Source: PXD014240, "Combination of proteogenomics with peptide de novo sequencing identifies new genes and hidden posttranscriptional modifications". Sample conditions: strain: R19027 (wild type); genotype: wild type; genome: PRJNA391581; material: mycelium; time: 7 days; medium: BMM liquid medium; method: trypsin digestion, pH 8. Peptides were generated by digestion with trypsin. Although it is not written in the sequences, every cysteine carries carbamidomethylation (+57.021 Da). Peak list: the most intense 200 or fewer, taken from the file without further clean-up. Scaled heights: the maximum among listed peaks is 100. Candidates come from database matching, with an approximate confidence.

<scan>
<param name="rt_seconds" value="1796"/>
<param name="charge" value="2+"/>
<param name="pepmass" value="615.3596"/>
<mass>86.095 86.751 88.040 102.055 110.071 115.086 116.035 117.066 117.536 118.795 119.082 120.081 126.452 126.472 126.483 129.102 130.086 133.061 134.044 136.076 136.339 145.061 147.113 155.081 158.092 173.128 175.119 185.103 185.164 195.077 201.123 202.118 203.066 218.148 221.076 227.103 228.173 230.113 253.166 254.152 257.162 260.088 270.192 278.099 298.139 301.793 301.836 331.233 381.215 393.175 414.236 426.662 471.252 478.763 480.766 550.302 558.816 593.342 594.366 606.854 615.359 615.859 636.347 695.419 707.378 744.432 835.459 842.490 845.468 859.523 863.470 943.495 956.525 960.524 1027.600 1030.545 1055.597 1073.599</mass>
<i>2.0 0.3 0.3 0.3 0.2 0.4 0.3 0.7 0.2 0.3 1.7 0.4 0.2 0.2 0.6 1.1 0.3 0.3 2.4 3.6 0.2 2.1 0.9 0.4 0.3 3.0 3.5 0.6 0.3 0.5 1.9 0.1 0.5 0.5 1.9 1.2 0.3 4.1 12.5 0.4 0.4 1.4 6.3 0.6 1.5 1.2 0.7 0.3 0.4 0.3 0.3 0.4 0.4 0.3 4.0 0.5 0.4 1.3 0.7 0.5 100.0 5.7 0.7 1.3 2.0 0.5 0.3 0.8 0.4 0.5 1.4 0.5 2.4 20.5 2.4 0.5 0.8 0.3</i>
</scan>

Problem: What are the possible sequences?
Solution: LRPGVATFNVR, very high

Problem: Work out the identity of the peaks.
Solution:
* 86.095 = imm L/I
* 120.081 = imm F
* 155.081 = internal-PG
* 158.092 = y1-NH3
* 175.119 = y1
* 253.166 = b2-NH3
* 257.162 = y2-NH3
* 270.192 = b2
* 478.763 = b9^2+
* 480.766 = y9^2+
* 550.302 = y10-NH3^2+
* 558.816 = y10^2+
* 594.366 = b6
* 615.359 = p^2+
* 615.859 = p^2+ isotope
* 636.347 = y5
* 695.419 = b7
* 707.378 = y6
* 842.490 = b8
* 845.468 = y8-H2O
* 863.470 = y8
* 943.495 = y9-NH3
* 956.525 = b9
* 960.524 = y9
* 1027.600 = a10
* 1055.597 = b10

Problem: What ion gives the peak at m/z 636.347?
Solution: m/z: 636.347 | Ion: y5 | Description: the last 5 residues (TFNVR), charge 1+

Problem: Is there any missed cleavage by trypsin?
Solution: None.